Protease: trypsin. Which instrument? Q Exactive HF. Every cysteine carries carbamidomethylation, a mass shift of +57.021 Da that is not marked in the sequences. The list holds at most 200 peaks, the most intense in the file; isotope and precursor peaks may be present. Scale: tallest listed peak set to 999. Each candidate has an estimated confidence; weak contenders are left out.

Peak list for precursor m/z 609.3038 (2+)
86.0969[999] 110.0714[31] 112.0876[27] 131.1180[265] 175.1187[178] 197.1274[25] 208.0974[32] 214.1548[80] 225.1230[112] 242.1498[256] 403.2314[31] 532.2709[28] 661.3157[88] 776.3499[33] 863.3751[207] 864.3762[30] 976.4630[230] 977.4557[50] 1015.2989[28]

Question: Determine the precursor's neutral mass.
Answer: First m/z − 1.00728, then × 2: 1216.593 Da.

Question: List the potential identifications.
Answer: IQLSDEEVER [0.99]

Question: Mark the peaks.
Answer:
  175.1187 y1
  403.2314 y3
  532.2709 y4
  661.3157 y5
  776.3499 y6
  863.3751 y7
  976.4630 y8
  242.1498 b2
  225.1230 b2-NH3
  214.1548 a2
  86.0969 imm L/I
  112.0876 imm R-NH3
  864.3762 y7 isotope

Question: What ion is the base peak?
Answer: The peak at m/z 86.0969 belongs to imm L/I, i.e. the immonium ion of leucine or isoleucine.

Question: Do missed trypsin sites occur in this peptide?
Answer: No site was missed.